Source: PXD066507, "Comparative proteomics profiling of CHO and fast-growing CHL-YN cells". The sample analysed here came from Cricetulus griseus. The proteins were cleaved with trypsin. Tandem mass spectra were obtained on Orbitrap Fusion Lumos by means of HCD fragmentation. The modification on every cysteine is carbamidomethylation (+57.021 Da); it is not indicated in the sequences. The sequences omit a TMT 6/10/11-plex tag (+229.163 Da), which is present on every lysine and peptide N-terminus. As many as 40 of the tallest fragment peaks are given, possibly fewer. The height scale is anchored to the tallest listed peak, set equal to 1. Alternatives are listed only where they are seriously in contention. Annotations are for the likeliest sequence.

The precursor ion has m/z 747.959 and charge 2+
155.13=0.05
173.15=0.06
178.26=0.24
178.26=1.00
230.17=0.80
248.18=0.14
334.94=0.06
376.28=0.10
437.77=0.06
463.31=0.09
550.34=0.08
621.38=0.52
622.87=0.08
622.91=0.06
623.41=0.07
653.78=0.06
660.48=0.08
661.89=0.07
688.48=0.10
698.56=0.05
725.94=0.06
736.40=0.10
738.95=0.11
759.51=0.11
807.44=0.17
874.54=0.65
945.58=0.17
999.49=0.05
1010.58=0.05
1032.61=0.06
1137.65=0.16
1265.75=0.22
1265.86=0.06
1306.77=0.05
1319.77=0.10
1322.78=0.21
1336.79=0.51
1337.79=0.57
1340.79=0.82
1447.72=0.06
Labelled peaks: tag ion (230.17), y(1) (376.28), b(4)++ (437.77), y(2) (463.31), y(3) (550.34), y(4) (621.38), a(2) (660.48), b(2) (688.48), y(5) (736.40), prec-H2O++ (738.95), b(3) (759.51), y(6) (807.44), b(4) (874.54), b(5) (945.58), b(6) (1032.61)
Putative peptide: TKADASSK, probability 99%
Modifications: only the fixed ones
Chemical formula: C56[13C]12H118N13[15N]3O20
Share of listed intensity explained: 40%
Cleavages seen: 6 of 7
Species: Cricetulus griseus